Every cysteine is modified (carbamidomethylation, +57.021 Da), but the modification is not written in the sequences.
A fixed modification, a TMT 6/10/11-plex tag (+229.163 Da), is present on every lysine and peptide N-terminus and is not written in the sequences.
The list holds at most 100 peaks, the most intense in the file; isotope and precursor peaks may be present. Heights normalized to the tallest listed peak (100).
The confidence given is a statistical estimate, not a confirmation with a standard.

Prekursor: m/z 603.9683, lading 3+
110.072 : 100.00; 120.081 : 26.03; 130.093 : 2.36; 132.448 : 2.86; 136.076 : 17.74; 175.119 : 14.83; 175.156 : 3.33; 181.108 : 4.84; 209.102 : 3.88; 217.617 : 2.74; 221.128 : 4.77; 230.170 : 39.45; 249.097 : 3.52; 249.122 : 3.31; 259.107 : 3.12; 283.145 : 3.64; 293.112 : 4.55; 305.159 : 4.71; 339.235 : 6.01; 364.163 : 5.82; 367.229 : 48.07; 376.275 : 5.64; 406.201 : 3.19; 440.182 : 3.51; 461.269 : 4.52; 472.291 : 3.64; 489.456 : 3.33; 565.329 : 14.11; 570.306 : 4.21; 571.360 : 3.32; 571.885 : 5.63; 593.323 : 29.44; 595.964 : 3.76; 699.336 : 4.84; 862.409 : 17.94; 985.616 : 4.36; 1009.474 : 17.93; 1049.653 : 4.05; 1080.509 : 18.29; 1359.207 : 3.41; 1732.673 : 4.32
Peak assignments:
y1+ +R: 175.119
y4+ +FTF: 570.306
y5+ +E: 699.336
y6+ +Y: 862.409
y7+ +F: 1009.474
y8+ +A: 1080.509
b1+ +H: 367.229
b3+ +PE: 593.323
y2-NH3+: 305.159
a1+: 339.235
a3+: 565.329
internal HA-CO: 181.108
internal HA: 209.102
internal FT-CO: 221.128
internal FT: 249.122
internal YE: 293.112
internal PEH: 364.163
internal FYE: 440.182
Imm-H: 110.072
Imm-F: 120.081
Imm-Y: 136.076
cleaved tag: 230.170
Putative IDs: {"HPEHAFYEFTFR": "firm"}
Modified residues: only the fixed ones; Molecular formula: C84[13C]4H117N20[15N]O21; Monoisotopic mass: 1808.8837 Da; Matched intensity: 85%; Bond coverage: 8 of 11; Order taken from the database: P2-E3, F9-F11

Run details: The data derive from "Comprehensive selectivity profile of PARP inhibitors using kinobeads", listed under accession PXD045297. Source species: Homo sapiens. Experimental condition: material: lysate mix of HEK293, K-562, HepG2 cells and placenta; method: kinobeads pull-down, TMT labelled. Digestion: trypsin.